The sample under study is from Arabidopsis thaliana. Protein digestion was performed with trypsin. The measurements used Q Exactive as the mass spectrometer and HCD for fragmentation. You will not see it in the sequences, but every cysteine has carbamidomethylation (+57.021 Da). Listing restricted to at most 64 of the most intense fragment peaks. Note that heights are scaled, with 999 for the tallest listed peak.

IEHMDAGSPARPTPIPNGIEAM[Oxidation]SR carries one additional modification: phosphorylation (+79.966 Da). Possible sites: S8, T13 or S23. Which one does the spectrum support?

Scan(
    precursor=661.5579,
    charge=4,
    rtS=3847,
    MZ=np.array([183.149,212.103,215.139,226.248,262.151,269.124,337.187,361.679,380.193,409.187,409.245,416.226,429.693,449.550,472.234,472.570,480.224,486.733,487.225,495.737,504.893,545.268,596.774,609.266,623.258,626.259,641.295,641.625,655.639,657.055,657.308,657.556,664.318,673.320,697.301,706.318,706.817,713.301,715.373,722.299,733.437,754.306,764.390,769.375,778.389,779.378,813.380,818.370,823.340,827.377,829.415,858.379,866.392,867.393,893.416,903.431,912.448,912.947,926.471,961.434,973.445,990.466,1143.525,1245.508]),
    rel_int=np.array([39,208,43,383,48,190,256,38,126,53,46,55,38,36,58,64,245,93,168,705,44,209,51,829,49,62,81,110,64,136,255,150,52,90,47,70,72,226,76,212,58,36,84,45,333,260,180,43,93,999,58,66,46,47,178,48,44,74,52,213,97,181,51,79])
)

The location is S8: IEHMDAGS[Phospho]PARPTPIPNGIEAM[Oxidation]SR. When tested against b11++ at 623.258 and b11 at 1245.508, the placement at S8 holds and the placement at T13 does not. A modification at S8 accounts for y9++ at 495.737, y5 at 609.266 and b15++ at 827.377, whereas one at S23 does not.

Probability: 0.98
Marked peaks:
- internal PN, 212.103
- a2, 215.139
- y2, 262.151
- internal PNG, 269.124
- y6++, 361.679
- b3, 380.193
- y3, 409.187
- internal PTPI, 409.245
- y4-CH4SO, 416.226
- y4, 480.224
- y9-H2O++, 486.733
- y9-NH3++, 487.225
- y9++, 495.737
- y5-CH4SO, 545.268
- y5, 609.266
- b11++, 623.258
- b5, 626.259
- b18+++, 641.295
- b18+++ M+1, 641.625
- parent-H2O++++, 657.055
- parent-H2O++++ M+1, 657.308
- parent-H2O++++ M+2, 657.556
- y19+++, 673.320
- b6, 697.301
- b13-H2O++, 713.301
- y7-CH4SO, 715.373
- b15-H3PO4++, 778.389
- y7, 779.378
- b15-H2O++, 818.370
- b8-H3PO4, 823.340
- b15++, 827.377
- y8-CH4SO, 829.415
- b16-NH3++, 867.393
- y8, 893.416
- b18-H3PO4++, 912.448
- b18-H3PO4++ M+1, 912.947
- y9-CH4SO, 926.471
- b18++, 961.434
- y9-NH3, 973.445
- y9, 990.466
- b11, 1245.508